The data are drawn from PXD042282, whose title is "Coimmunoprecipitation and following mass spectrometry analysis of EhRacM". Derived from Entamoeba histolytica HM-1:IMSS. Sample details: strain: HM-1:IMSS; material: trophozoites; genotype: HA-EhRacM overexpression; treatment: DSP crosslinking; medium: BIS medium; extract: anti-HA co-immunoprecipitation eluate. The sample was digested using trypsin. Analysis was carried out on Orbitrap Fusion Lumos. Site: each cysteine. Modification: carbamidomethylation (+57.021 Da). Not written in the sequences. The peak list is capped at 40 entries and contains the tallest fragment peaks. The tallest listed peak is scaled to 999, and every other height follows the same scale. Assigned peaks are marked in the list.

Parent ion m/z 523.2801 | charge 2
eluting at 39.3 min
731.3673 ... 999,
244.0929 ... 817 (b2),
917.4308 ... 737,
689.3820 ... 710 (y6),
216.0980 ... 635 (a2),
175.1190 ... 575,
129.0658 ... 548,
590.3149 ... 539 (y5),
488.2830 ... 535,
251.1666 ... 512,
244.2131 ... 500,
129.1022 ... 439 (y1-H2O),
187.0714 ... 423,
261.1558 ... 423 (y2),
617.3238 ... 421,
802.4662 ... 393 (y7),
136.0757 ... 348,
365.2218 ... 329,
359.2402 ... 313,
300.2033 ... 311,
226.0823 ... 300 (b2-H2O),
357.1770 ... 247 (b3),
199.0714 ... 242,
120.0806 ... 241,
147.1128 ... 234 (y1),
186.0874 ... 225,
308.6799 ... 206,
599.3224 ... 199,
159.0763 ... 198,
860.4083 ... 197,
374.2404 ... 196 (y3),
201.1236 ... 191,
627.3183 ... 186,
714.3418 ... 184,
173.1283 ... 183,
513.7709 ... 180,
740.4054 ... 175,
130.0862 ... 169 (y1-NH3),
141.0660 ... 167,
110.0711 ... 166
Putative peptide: NEIVTDINK
Est. probability: 99%
Alternative assignments: none found
Elemental formula: C44H76N12O17
Monoisotopic mass: 1044.5451 Da
Precursor error: +0.5 ppm
Intensity explained: 35%
Cleavages seen: 6 of 8
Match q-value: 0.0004
Source protein: BAR/SH3 domain containing protein (EHI_091530, C4M9E1)
Location: 170-178
Measured neutral mass: 1044.546 Da